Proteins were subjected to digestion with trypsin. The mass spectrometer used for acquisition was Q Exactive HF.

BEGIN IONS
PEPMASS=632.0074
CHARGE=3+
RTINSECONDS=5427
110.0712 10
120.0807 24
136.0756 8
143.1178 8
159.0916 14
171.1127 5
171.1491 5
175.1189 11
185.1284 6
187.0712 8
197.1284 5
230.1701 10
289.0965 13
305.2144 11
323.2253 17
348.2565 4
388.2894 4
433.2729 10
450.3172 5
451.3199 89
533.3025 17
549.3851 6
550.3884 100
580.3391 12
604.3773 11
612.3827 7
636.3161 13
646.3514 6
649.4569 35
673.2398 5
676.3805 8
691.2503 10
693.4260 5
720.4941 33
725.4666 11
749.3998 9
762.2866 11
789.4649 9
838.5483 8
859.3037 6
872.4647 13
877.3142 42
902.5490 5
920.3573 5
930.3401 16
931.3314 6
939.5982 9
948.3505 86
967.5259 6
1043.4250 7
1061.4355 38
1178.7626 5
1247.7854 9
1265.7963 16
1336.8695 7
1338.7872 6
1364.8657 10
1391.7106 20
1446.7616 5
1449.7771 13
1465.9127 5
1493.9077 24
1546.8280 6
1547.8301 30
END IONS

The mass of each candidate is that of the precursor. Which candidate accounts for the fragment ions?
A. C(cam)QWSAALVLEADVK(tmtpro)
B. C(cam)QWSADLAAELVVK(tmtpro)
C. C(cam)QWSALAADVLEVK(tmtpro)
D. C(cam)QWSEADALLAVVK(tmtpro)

(D)

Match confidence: secure, 99%
Annotated peaks: 143.12: internal-AV-CO, 159.09: W immonium, 171.11: internal-AV, 185.13: internal-AL, 187.07: internal-AD, 289.10: b2, 305.21: intact tag, 451.32: y1, 550.39: y2, 649.46: y3, 673.24: b5-H2O, 691.25: b5, 720.49: y4, 762.29: b6, 859.30: b7-H2O, 877.31: b7, 920.36: a8, 930.34: b8-H2O, 931.33: b8-NH3, 948.35: b8, 1043.43: b9-H2O, 1061.44: b9